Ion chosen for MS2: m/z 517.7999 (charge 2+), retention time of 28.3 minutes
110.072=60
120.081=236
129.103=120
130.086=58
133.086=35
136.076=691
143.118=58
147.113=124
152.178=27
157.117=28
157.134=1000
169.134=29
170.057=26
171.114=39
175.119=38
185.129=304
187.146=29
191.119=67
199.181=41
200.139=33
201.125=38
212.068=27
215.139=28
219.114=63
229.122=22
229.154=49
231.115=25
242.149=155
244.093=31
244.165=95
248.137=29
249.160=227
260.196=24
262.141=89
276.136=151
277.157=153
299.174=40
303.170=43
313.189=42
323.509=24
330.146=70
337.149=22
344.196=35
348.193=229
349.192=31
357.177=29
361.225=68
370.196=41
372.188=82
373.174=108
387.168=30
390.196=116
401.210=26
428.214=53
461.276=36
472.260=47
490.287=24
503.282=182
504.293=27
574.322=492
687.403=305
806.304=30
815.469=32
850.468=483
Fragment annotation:
147.113: y1 +K
262.141: y2 +D
390.196: y3 +Q
503.282: y4 +L
574.322: y5 +A
687.403: y6 +L
850.468: y7 +Y
185.129: b2 +AI
348.193: b3 +Y
461.276: b4 +L
129.103: y1-18
130.086: y1-17
372.188: y3-18
373.174: y3-17
157.134: a2
242.149: int. LQ
244.093: int. QD
249.160: int. IY-28
277.157: int. IY
313.189: int. ALQ
357.177: int. LQD
428.214: int. ALQD
136.076: Y immonium
Putative peptide: AIYLALQDK
Certainty: high, 99%
Modifications: none | Intensity explained: 73% | Measured neutral mass: 1033.585 Da | Order taken from the database: A1-I2

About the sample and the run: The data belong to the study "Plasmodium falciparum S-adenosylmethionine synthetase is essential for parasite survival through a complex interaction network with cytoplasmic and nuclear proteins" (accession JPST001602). Sample conditions: organism: Plasmodium falciparum; strain: NF54; extract: streptavidin pull-down of biotinylated proteins; method: nanoLC-MS/MS Orbitrap Exploris 480 DDA positive mode. Proteins were proteolysed with trypsin. Method used for fragmentation: HCD.